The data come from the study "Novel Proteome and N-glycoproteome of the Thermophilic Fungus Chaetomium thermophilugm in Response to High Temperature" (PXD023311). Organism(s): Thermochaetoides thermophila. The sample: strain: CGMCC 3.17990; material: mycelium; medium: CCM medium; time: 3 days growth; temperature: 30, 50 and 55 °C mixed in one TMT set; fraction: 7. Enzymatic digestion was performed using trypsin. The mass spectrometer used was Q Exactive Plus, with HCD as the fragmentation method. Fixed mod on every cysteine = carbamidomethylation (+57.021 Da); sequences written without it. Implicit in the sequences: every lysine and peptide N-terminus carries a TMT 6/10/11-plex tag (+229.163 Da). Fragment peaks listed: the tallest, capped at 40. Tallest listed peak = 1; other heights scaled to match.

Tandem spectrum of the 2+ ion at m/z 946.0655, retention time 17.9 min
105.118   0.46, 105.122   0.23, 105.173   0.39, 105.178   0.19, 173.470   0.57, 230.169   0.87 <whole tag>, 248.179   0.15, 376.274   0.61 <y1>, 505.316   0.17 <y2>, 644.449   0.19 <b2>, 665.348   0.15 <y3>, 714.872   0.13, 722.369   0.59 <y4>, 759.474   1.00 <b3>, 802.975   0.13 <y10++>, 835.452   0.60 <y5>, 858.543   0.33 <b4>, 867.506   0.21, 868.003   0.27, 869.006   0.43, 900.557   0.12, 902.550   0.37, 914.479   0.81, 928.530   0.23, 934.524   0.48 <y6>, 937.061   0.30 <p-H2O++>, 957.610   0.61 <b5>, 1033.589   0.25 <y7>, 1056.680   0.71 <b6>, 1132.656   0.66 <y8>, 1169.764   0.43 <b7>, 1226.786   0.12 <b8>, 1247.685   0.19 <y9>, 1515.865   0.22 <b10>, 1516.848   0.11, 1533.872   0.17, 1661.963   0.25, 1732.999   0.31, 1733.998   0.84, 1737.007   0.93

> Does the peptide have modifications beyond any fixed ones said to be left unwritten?
The answer is no.

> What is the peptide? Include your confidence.
GKDVVVLGCEK
How sure: very high

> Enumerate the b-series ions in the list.
b2, b3, b4, b5, b6, b7, b8 and b10.